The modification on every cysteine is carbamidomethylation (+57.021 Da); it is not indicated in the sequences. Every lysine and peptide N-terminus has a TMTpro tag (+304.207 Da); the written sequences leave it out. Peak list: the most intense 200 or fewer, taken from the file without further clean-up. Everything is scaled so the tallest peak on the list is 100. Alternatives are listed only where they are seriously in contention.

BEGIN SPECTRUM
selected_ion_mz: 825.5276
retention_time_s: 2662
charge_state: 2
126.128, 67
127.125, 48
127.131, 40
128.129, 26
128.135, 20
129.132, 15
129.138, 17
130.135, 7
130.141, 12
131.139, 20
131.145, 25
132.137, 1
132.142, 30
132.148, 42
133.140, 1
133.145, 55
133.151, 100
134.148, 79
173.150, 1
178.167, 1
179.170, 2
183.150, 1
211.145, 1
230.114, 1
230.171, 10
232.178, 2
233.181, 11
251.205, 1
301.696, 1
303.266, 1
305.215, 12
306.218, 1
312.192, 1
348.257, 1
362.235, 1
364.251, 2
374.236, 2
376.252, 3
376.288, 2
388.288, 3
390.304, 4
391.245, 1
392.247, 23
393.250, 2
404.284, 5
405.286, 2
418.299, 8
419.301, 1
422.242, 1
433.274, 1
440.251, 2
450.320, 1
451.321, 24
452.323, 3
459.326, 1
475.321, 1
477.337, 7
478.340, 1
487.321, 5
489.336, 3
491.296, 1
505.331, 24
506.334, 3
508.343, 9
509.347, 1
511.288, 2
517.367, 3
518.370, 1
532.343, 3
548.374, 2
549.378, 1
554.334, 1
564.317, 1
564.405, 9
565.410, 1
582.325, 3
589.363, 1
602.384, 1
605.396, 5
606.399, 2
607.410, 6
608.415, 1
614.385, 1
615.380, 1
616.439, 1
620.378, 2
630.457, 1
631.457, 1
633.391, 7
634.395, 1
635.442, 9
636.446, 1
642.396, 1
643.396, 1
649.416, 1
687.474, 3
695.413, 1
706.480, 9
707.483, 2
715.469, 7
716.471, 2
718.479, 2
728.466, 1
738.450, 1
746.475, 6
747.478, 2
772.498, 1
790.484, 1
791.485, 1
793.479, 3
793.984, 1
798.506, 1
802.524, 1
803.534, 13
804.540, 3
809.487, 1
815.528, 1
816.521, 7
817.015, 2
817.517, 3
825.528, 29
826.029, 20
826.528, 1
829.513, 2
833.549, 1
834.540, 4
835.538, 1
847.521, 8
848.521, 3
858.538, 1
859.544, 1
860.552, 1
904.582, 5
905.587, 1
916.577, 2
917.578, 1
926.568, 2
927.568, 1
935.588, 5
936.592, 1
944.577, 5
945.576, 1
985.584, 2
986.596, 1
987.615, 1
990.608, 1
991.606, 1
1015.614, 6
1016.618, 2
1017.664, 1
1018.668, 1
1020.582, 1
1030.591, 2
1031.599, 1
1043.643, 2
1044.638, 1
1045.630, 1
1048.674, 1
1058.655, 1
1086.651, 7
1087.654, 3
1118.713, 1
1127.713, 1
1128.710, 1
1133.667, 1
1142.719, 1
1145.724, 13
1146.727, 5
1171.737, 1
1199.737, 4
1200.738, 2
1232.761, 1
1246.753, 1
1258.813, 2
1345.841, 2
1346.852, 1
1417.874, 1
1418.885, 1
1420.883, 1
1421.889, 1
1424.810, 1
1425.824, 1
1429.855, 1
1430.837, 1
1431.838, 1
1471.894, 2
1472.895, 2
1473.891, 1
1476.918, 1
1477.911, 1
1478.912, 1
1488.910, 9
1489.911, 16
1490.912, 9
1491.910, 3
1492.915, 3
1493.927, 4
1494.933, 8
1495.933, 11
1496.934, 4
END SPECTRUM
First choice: LNTITPVVGK
Reliability: 99%
Runners-up: -
Modifications: only the fixed ones
Formula: C63[13C]14H134N14[15N]4O20
Precursor mass error: +2.0 ppm
Bond coverage: 9 of 9
Source protein: Chromodomain-helicase-DNA-binding protein 8 (CHD8, Q9HCK8)
Measured neutral mass: 1649.041 Da
Residues the ladder does not order: none
Fragment ions:
reporter	133.151
reporter	134.148
reporter	126.128
reporter	133.145
reporter	127.125
reporter	132.148
reporter	127.131
reporter	132.142
precursor++	825.528
reporter	128.129
reporter	131.145
y1+	451.321
reporter	128.135
reporter	131.139
precursor++ M+1	826.029
reporter	129.138
reporter	129.132
y5+	803.534
tag ion	305.215
reporter	130.141
y4+	706.480
y2+	508.343
b5+	847.521
b1+	418.299
reporter	130.135
precursor-H2O++	816.521
b3+	633.391
b4+	746.475
y3+	607.410
b6+	944.577
y6+	904.582
a3+	605.396
b9+	1199.737
a1+	390.304
b2+	532.343
precursor-H2O++ M+2	817.517
y1+ M+1	452.323
b5+ M+1	848.521
y5+ M+1	804.540
a3+ M+1	606.399
b7+	1043.643
a4+	718.479
b9+ M+1	1200.738
y4+ M+1	707.483
b6-H2O+	926.568
b5-H2O+	829.513
a6+	916.577
b4+ M+1	747.478
precursor-H2O++ M+1	817.015
y9+	1232.761
b7+ M+1	1044.638
internal ITP	312.192
y7+	1017.664
y6+ M+1	905.587
b6+ M+1	945.576
b8+	1142.719
reporter	133.140
tag ion M+1	306.218
b4-H2O+	728.466
b3-H2O+	615.380
y2+ M+1	509.347
y3+ M+1	608.415
b3+ M+1	634.395
a6+ M+1	917.578
a9+	1171.737
precursor++ M+2	826.528
b6-H2O+ M+1	927.568
y8+	1118.713
b1+ M+1	419.301
y7+ M+1	1018.668
reporter	132.137

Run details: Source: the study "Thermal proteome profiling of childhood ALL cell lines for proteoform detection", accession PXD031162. Taxon: Homo sapiens. Sample conditions: material: cells; health: childhood B cell precursor acute lymphoblastic leukemia; extract: soluble protein after heat treatment; fraction: 56. The proteins had been digested by trypsin. MS/MS on Q Exactive HF, fragmentation by HCD.